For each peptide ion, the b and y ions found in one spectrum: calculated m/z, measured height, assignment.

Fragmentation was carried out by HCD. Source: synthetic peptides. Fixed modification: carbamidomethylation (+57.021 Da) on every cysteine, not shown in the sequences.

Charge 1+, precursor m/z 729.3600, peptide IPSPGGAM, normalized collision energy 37
150.058[0.13] "y(1)"
211.144[0.11] "b(2)"
221.095[0.05] "y(2)"
278.117[0.04] "y(3)"
298.176[0.06] "b(3)"
335.138[0.09] "y(4)"
432.191[1.00] "y(5)"
519.223[0.12] "y(6)"
616.276[0.11] "y(7)"

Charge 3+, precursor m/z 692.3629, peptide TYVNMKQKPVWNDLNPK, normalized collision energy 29
147.113[0.33] "y(1)"
244.166[0.82] "y(2)"
265.118[1.00] "b(2)"
358.208[0.12] "y(3)"
364.187[0.15] "b(3)"
433.215[0.09] "b(7) 2+"
471.293[0.24] "y(4)"
541.785[0.24] "y(9) 2+"
586.320[0.12] "y(5)"
605.833[0.06] "y(10) 2+"
669.862[0.06] "y(11) 2+"
700.362[0.18] "y(6)"
733.909[0.21] "y(12) 2+"
799.430[0.21] "y(13) 2+"
802.898[0.09] "b(13) 2+"
856.451[0.67] "y(14) 2+"
865.424[0.12] "b(7)"
886.442[0.48] "y(7)"
905.985[0.61] "y(15) 2+"
916.462[0.15] "b(15) 2+"
985.510[0.18] "y(8)"
993.519[0.12] "b(8)"
1082.563[0.55] "y(9)"
1210.658[0.15] "y(10)"

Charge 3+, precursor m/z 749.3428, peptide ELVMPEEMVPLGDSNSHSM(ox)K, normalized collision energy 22
243.134[0.15] "b(2)"
342.202[0.21] "b(3)"
473.243[0.05] "b(4)"
594.769[0.07] "y(11) 2+"
644.304[0.02] "y(12) 2+"
709.824[0.01] "y(13) 2+"
774.345[0.02] "y(14) 2+"
838.866[0.02] "y(15) 2+"
887.393[1.00] "y(16) 2+"
952.913[0.26] "y(17) 2+"
978.395[0.02] "y(9)"
1002.447[0.12] "y(18) 2+"
1188.531[0.15] "y(11)"
1287.600[0.01] "y(12)"

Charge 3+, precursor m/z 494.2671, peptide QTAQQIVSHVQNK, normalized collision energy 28
147.113[0.12] "y(1)"
230.114[0.18] "b(2)"
261.156[0.18] "y(2)"
301.151[0.35] "b(3)"
313.174[0.29] "y(5) 2+"
356.690[0.53] "y(6) 2+"
389.214[0.24] "y(3)"
406.225[1.00] "y(7) 2+"
429.209[0.12] "b(4)"
462.767[0.76] "y(8) 2+"
526.796[0.82] "y(9) 2+"
557.268[0.12] "b(5)"
590.825[0.35] "y(10) 2+"
625.342[0.29] "y(5)"
626.344[0.88] "y(11) 2+"
667.844[0.12] "b(12) 2+"
676.868[0.24] "y(12) 2+"
712.374[0.82] "y(6)"
811.442[0.47] "y(7)"
924.526[0.12] "y(8)"
1052.585[0.06] "y(9)"

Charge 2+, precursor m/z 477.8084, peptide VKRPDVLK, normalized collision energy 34
147.113[1.00] "y(1)"
260.197[0.20] "y(2)"
298.679[0.18] "b(5) 2+"
348.214[0.09] "b(6) 2+"
359.265[0.12] "y(3)"
384.272[0.13] "b(3)"
571.345[0.08] "y(5)"
596.352[0.94] "b(5)"
695.420[0.70] "b(6)"
727.446[0.10] "y(6)"
808.504[0.62] "b(7)"
855.541[0.06] "y(7)"